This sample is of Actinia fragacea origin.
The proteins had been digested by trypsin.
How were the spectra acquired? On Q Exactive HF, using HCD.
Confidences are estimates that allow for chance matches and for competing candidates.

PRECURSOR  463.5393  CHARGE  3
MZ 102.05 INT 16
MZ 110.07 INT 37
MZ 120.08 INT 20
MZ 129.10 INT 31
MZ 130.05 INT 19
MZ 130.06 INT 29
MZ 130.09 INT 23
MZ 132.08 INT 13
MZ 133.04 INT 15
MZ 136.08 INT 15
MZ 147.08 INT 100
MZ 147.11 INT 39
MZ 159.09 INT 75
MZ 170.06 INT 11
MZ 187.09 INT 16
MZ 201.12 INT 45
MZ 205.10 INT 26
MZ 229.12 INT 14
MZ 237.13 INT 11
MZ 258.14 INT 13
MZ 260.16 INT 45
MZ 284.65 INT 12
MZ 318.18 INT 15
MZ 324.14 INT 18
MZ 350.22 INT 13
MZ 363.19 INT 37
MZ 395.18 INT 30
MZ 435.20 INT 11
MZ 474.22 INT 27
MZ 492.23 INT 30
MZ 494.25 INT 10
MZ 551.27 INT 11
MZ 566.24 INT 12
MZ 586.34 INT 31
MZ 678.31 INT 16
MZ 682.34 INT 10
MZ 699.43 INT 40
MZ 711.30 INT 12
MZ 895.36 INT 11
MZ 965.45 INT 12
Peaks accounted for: 147.11 (y1), 363.19 (y3), 492.23 (y4), 678.31 (y5), 895.36 (y7), 566.24 (y9++), 395.18 (b3), 494.25 (b4), 551.27 (b5), 711.30 (b6), 129.10 (y1-H2O), 130.09 (y1-NH3), 258.14 (y2-H2O), 474.22 (y4-H2O), 102.05 (imm. E), 110.07 (imm. H), 133.04 (imm. C(cam)), 159.09 (imm. W)
Peptide: AWHVGC[+57.0215]WESEK - near certain, 99%
Modified residues: carbamidomethylation on C6; Share of listed intensity explained: 46%; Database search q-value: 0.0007; Measured neutral mass: 1387.596 Da